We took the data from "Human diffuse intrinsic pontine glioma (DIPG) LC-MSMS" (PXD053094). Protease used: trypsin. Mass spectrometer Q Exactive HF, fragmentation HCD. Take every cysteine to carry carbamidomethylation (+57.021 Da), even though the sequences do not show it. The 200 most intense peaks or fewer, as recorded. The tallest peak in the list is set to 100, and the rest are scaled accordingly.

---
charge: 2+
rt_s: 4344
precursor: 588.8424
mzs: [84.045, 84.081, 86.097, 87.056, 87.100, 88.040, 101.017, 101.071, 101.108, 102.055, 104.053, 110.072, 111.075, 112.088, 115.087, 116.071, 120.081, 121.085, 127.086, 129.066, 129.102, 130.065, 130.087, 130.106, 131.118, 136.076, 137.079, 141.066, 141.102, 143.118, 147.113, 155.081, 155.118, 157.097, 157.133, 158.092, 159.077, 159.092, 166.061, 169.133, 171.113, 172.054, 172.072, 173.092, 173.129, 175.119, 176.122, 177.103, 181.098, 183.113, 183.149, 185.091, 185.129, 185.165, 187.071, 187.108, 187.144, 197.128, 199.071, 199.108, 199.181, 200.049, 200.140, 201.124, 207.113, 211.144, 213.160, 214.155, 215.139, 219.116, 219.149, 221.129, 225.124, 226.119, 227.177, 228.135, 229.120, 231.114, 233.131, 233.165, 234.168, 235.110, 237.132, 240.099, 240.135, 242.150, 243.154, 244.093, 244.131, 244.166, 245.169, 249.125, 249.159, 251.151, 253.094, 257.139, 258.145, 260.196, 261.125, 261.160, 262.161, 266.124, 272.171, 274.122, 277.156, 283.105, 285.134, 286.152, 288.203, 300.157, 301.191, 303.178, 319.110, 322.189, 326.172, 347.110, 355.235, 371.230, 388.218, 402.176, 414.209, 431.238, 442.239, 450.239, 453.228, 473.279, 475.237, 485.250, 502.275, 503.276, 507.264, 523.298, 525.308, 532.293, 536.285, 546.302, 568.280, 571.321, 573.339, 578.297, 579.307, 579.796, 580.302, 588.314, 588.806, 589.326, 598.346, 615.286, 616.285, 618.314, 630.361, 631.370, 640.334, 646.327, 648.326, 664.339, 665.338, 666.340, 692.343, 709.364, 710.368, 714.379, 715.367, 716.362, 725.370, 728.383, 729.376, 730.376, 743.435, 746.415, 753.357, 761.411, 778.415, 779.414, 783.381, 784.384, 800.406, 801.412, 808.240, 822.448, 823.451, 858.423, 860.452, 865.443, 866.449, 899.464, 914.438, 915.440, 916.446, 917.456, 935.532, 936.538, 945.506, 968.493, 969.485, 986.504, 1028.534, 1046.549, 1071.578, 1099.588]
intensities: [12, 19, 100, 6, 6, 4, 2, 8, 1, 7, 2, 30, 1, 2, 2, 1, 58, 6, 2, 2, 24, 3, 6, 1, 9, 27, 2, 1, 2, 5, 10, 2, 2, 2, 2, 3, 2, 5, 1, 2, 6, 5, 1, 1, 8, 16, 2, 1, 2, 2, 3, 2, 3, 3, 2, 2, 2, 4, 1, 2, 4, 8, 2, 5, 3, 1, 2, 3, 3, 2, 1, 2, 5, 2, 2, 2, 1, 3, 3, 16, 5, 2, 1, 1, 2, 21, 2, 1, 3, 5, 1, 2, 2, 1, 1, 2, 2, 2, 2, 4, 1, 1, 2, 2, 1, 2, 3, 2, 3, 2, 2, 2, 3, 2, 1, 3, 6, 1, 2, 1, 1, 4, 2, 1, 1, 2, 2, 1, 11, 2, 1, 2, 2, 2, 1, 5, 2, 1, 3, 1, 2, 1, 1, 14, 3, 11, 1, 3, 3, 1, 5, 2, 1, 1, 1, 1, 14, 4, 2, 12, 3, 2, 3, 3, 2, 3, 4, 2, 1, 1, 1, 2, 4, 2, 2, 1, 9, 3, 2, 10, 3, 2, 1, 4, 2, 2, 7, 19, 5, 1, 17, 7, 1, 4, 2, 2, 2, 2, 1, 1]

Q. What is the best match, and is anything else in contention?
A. LQLLYSNGIR, confident

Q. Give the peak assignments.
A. 84.05 is Q-NH3 immonium | 86.10 is L/I immonium | 87.06 is N immonium | 87.10 is L/I immonium isotope | 101.07 is Q immonium | 112.09 is R-NH3 immonium | 136.08 is Y immonium | 137.08 is Y immonium isotope | 158.09 is y1-NH3+ | 175.12 is y1+ | 176.12 is y1+ isotope | 214.16 is a2+ | 225.12 is b2-NH3+ | 242.15 is b2+ | 243.15 is b2+ isotope | 288.20 is y2+ | 355.24 is b3+ | 442.24 is y4-NH3+ | 523.30 is y9-H2O++ | 546.30 is y5+ | 692.34 is y6-NH3+ | 709.36 is y6+ | 710.37 is y6+ isotope | 822.45 is y7+ | 823.45 is y7+ isotope | 935.53 is y8+ | 936.54 is y8+ isotope

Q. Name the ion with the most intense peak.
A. The m/z 86.097 peak is L/I immonium, meaning the immonium ion of leucine or isoleucine.

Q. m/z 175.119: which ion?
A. m/z 175.119 represents y1+, namely the last residue (R), charge 1+.